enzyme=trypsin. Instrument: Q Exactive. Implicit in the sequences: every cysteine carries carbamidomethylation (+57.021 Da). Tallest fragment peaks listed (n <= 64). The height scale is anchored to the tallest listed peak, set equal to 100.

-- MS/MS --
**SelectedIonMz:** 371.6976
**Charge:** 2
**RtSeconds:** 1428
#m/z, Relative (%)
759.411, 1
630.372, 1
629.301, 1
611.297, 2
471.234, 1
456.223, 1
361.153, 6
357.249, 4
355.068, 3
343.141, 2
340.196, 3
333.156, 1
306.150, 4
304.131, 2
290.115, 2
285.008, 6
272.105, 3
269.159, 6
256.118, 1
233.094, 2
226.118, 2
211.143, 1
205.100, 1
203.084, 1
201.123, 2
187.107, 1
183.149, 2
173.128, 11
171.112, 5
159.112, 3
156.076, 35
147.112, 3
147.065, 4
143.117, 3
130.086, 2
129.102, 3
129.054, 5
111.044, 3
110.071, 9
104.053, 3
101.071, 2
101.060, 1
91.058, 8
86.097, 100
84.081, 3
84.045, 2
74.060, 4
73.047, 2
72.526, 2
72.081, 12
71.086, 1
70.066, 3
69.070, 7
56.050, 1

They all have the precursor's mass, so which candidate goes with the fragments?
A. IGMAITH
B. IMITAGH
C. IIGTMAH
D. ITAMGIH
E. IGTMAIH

Select E (IGTMAIH).

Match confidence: 99%
Peak identities:
156.076	y1+ +H
269.159	y2+ +I
340.196	y3+ +A
471.234	y4+ +M
629.301	y6+ +GT
171.112	b2+ +IG
611.297	y6-H2O+
306.150	y6-H2O++
456.223	b5-H2O+
143.117	a2+
203.084	MA internal
205.100	TM-CO internal
233.094	TM internal
272.105	GTM-H2O internal
290.115	GTM internal
304.131	TMA internal
361.153	GTMA internal
74.060	imm(T)
86.097	imm(L/I)
104.053	imm(M)
110.071	imm(H)